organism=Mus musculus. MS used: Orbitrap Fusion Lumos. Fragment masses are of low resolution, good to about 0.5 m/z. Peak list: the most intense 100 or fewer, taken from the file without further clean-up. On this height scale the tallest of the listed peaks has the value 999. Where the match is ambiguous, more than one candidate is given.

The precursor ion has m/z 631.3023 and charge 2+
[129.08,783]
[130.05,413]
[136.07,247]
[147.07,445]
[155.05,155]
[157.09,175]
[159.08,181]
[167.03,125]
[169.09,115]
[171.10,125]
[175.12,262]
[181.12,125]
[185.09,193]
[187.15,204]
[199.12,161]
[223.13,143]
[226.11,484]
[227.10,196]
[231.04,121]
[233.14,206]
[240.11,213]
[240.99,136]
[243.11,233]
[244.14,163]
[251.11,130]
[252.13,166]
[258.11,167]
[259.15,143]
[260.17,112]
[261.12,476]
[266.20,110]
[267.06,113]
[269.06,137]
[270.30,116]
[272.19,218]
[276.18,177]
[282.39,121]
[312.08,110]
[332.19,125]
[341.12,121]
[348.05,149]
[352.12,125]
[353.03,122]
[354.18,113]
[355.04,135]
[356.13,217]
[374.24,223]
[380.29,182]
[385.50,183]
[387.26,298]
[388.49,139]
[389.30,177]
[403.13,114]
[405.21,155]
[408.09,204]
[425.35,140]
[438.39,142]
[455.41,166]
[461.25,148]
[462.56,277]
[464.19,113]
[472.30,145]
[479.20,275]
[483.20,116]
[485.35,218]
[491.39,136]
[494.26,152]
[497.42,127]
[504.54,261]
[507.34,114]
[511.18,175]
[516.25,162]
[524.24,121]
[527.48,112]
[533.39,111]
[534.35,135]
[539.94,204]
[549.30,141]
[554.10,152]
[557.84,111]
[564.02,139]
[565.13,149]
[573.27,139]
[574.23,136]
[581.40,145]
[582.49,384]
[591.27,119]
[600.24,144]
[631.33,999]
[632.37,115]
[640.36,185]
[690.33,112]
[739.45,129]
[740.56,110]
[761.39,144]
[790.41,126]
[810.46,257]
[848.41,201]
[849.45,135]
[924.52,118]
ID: GVS[+79.9663]QAVEHINK [near certain]
PTMs: phosphorylation on S3; Chemical formula: C50H85N16O20P; Mass error: +2.9 ppm; Matched intensity: 24%; From protein: Alpha-enolase (Eno1, P17182); Location: 61-71; Protein's organism: Mus musculus; Neutral mass: 1260.590 Da; Order not fixed by the main ion series: G1-V2, S3-Q4
Matched peaks: 129.08 = a2; 226.11 = b3-H3PO4; 261.12 = y2; 147.07 = y1; 582.49 = precursor-H3PO4++; 504.54 = y9-H3PO4++; 810.46 = y7; 243.11 = y2-H2O; 374.24 = y3; 640.36 = y5; 511.18 = y4; 157.09 = b2; 739.45 = y6; 790.41 = b8-H3PO4; 524.24 = b6-H3PO4